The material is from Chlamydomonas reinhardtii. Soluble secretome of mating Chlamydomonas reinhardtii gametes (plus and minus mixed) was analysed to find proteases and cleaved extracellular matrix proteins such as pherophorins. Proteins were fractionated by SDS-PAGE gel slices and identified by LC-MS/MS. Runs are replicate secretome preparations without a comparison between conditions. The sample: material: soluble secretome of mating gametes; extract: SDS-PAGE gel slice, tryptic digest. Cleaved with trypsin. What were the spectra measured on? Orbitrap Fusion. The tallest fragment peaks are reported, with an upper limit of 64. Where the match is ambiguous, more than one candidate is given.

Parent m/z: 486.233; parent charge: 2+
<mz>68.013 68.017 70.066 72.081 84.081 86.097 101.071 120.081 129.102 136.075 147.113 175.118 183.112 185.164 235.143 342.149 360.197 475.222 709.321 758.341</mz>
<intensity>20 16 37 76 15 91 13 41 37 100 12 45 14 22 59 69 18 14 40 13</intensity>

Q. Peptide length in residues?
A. Number of residues: 8.

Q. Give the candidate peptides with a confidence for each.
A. YVSFDGQR, probability 95%

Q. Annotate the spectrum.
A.
136.075  immonium Y
72.081  immonium V
235.143  a_2
175.118  y_1
120.081  immonium F
709.321  y_6
360.197  y_3
475.222  y_4
101.071  immonium Q

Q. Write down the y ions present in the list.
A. y1, y3, y4 and y6.

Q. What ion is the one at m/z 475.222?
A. What appears at m/z 475.222 is y_4, namely the last 4 residues (DGQR), charge 1+.

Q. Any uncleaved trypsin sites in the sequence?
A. No missed sites.